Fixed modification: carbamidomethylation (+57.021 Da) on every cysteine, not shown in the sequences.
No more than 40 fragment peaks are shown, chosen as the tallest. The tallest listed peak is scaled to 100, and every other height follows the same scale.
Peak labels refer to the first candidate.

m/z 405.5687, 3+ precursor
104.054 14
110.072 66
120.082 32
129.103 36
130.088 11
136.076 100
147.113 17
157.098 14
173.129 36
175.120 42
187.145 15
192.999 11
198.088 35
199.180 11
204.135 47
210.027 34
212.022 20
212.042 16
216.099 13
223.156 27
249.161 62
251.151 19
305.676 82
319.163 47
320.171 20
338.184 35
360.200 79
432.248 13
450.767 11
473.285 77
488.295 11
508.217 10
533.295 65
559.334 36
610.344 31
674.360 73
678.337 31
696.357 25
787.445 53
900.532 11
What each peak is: 175.120 (y_1 +R), 488.295 (y_4 +ANK), 559.334 (y_5 +A), 674.360 (y_6 +D), 787.445 (y_7 +L), 900.532 (y_8 +L), 450.767 (y_8^2), 157.098 (b_2 +VG), 129.103 (a_2), 198.088 (int. GSA-H2O), 216.099 (int. GSA)
Assignment: VGSALLDAANKR
Confidence: high, 99%
Runners-up: nothing close
Mods: none | Molecular formula: C51H91N17O17 | Monoisotopic mass: 1213.6779 Da | Error: +5.2 ppm | Bond coverage: 7 of 11 | Precursor neutral mass: 1213.684 Da | Residues the ladder does not order: V1-G2, S3-A4, A9-K11

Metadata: Species listed for the study: Mus musculus and Rattus norvegicus. Digestion: trypsin. Dissociation method: HCD.